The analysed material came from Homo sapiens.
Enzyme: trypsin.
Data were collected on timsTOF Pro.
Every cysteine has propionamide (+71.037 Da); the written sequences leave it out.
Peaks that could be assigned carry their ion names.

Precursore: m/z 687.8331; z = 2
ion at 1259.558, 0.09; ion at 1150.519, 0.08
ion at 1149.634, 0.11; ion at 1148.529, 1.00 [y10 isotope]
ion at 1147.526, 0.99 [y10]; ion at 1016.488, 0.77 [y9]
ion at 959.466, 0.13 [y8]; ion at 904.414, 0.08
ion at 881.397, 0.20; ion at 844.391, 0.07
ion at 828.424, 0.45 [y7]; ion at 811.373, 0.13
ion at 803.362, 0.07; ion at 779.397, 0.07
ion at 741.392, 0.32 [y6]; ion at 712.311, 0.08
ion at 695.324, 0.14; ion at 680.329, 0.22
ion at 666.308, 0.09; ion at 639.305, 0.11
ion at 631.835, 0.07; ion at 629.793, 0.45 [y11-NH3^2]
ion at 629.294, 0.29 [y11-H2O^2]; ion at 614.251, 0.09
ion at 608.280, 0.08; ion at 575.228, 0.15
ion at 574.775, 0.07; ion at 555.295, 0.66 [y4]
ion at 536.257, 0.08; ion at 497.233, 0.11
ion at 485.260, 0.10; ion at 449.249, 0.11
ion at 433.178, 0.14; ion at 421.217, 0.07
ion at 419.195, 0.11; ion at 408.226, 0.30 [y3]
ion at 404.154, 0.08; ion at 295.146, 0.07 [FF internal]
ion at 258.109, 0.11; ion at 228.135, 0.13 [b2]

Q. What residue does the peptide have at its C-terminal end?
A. Lysine, i.e. K.

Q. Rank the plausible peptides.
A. VQMGMSSVFFNK (very strong)

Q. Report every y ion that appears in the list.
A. y3, y4, y6, y7, y8, y9 and y10.

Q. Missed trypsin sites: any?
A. Count: 0.